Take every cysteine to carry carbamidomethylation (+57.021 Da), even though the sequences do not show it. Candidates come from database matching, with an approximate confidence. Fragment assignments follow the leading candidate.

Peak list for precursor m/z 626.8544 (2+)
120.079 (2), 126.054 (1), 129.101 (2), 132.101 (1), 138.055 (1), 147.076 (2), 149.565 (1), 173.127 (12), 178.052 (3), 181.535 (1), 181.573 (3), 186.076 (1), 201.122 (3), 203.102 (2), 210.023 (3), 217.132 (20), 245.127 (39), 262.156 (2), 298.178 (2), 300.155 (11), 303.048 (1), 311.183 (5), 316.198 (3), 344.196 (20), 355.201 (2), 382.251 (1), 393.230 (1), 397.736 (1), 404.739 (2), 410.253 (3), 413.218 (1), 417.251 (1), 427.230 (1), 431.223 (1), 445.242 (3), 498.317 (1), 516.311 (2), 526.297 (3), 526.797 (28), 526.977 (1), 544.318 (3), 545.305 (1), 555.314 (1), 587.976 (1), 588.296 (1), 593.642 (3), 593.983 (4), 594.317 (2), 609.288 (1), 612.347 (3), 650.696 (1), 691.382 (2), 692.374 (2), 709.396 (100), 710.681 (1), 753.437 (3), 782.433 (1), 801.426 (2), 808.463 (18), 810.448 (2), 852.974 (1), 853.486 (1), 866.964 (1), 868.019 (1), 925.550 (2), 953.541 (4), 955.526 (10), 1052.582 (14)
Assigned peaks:
120.079	imm. F
173.127	a2+
201.122	b2+
203.102	y2+
217.132	PF-CO internal
245.127	PF internal
298.178	b3+
300.155	y3+
311.183	PGR internal
344.196	PFV internal
355.201	y7++
404.739	y8++
427.230	b4-H2O+
445.242	b4+
516.311	a5+
526.297	b5-H2O+
526.797	y10++
544.318	b5+
555.314	y5+
612.347	y6+
691.382	y7-H2O+
692.374	y7-NH3+
709.396	y7+
808.463	y8+
953.541	b9+
955.526	y9+
1052.582	y10+
Call: SLPFVPGRVPPS
Probability: 0.99
Modifications: none
Formula: C59H93N15O15
Precursor error: -2.6 ppm
Cleavages seen: 8 of 11
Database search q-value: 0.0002
Species: Homo sapiens
Precursor neutral mass: 1251.694 Da

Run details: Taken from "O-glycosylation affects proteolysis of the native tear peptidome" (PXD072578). Sample organism: Homo sapiens. Measurement was carried out with no protease digestion. Which instrument and fragmentation? Orbitrap Eclipse and HCD.